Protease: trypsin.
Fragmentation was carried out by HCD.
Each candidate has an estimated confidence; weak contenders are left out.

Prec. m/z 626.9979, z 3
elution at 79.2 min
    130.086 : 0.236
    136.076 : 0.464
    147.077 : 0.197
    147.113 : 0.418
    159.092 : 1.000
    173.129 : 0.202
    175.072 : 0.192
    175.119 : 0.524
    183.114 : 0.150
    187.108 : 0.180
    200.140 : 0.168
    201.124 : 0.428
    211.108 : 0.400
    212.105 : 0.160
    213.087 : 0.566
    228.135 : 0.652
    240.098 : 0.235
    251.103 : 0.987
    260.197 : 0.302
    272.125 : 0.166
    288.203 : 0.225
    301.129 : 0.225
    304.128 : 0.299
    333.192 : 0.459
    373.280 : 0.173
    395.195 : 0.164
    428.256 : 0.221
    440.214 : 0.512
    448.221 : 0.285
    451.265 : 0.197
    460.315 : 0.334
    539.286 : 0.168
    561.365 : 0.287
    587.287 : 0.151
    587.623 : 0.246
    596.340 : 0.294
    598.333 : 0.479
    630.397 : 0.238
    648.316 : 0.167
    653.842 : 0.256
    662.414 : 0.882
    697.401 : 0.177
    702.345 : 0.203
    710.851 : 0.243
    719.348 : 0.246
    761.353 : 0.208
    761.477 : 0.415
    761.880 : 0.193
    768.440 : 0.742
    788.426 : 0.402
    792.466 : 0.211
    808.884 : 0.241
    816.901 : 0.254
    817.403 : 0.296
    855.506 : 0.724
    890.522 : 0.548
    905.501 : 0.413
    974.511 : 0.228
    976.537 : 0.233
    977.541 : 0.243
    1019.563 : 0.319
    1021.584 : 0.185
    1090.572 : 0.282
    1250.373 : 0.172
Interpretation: SSFPDLNVEEVTTSLLK
Estimated confidence: 0.99
Modifications: none; Chemical formula: C83H135N19O30; Explained intensity: 26%; Bond coverage: 11 of 16; Observed mass: 1877.972 Da; Order taken from the database: F3-N7
Peak identities:
    130.086 : 0.236 "y1-NH3"
    136.076 : 0.464 "n/a"
    147.077 : 0.197 "a2"
    147.113 : 0.418 "y1"
    159.092 : 1.000 "n/a"
    173.129 : 0.202 "n/a"
    175.072 : 0.192 "b2"
    175.119 : 0.524 "n/a"
    183.114 : 0.150 "n/a"
    187.108 : 0.180 "n/a"
    200.140 : 0.168 "n/a"
    201.124 : 0.428 "n/a"
    211.108 : 0.400 "n/a"
    212.105 : 0.160 "n/a"
    213.087 : 0.566 "n/a"
    228.135 : 0.652 "n/a"
    240.098 : 0.235 "n/a"
    251.103 : 0.987 "n/a"
    260.197 : 0.302 "y2"
    272.125 : 0.166 "n/a"
    288.203 : 0.225 "n/a"
    301.129 : 0.225 "n/a"
    304.128 : 0.299 "b3-H2O"
    333.192 : 0.459 "n/a"
    373.280 : 0.173 "y3"
    395.195 : 0.164 "n/a"
    428.256 : 0.221 "n/a"
    440.214 : 0.512 "int PDLN"
    448.221 : 0.285 "n/a"
    451.265 : 0.197 "n/a"
    460.315 : 0.334 "y4"
    539.286 : 0.168 "int PDLNV"
    561.365 : 0.287 "y5"
    587.287 : 0.151 "n/a"
    587.623 : 0.246 "n/a"
    596.340 : 0.294 "n/a"
    598.333 : 0.479 "n/a"
    630.397 : 0.238 "n/a"
    648.316 : 0.167 "n/a"
    653.842 : 0.256 "n/a"
    662.414 : 0.882 "y6"
    697.401 : 0.177 "n/a"
    702.345 : 0.203 "n/a"
    710.851 : 0.243 "n/a"
    719.348 : 0.246 "n/a"
    761.353 : 0.208 "b7"
    761.477 : 0.415 "y7"
    761.880 : 0.193 "n/a"
    768.440 : 0.742 "n/a"
    788.426 : 0.402 "n/a"
    792.466 : 0.211 "n/a"
    808.884 : 0.241 "n/a"
    816.901 : 0.254 "n/a"
    817.403 : 0.296 "n/a"
    855.506 : 0.724 "n/a"
    890.522 : 0.548 "y8"
    905.501 : 0.413 "n/a"
    974.511 : 0.228 "n/a"
    976.537 : 0.233 "n/a"
    977.541 : 0.243 "n/a"
    1019.563 : 0.319 "y9"
    1021.584 : 0.185 "n/a"
    1090.572 : 0.282 "n/a"
    1250.373 : 0.172 "n/a"
Probable co-eluting peptide: VQQTDSQNAHAVFYLR, 3+, precursor 626.31. Ions: y1 175.119, b2 228.135, y2 288.203, y3 451.265, y4 598.333, y5 697.401, y6 768.440, y7 905.501, y8 976.537